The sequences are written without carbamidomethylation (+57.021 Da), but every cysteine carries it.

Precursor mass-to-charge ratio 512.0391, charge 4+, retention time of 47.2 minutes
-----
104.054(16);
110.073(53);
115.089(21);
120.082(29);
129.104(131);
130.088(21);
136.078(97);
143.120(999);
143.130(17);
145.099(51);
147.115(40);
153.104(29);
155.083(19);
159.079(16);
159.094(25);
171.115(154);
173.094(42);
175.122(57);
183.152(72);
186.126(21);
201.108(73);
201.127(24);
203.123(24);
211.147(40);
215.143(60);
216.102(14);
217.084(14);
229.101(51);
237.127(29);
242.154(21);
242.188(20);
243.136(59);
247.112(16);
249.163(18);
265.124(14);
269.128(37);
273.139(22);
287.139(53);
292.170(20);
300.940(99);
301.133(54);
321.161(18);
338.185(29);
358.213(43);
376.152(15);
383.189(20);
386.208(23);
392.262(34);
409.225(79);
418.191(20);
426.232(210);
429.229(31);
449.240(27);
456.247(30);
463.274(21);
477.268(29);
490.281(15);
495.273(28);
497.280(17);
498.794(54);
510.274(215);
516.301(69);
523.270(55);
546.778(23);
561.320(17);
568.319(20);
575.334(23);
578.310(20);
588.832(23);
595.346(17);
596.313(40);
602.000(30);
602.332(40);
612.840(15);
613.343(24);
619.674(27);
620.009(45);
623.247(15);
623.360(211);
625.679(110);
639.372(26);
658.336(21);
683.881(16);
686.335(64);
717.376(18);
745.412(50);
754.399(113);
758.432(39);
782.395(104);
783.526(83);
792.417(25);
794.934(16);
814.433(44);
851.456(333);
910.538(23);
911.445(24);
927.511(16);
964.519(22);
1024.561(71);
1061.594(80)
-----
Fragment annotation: 175.12 y1 +R, 338.19 y2 +Y, 409.23 y3 +A, 510.27 y4 +T, 623.36 y5 +L, 754.40 y6 +M, 851.46 y7 +P, 426.23 y7++, 1061.59 y9 +PL, 595.35 y10++ +K, 745.41 y12++ +HY, 497.28 y12+++, 568.32 y14+++ +NV, 602.00 y15+++ +T, 625.68 y16+++ +A, 171.12 b2 +GI, 242.15 b3 +A, 321.16 y2-NH3, 153.10 b2-H2O, 588.83 b11-H2O++, 143.12 a2, 145.10 internal AT-CO, 155.08 internal AT-H2O, 173.09 internal AT, 183.15 internal PL-CO, 211.15 internal PL, 215.14 internal LT, 216.10 internal TN, 269.13 internal ATN-H2O, 273.14 internal HY-CO, 287.14 internal ATN, 292.17 internal YK, 301.13 internal HY, 386.21 internal ATNV, 429.23 internal HYK, 104.05 imm. M, 110.07 imm. H, 136.08 imm. Y, 602.33 y15+++ isotope
Candidates:
- GIATNVHYKPLPMLTAYR | 99%
Molecular formula: C94H149N25O24S; Theoretical neutral mass: 2044.0928 Da; Intensity explained: 63%; Species: Carnobacterium divergens; Residues the ladder does not order: G1-I2, N5-V6, H7-Y8, P10-L11

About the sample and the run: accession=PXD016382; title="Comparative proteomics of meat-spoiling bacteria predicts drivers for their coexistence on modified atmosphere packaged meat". Recorded for this sample: material: bacterial cells; medium: meat simulation medium; time: exponential growth phase. Proteins were cut into peptides with trypsin. Run on Q Exactive HF-X, fragmented with HCD.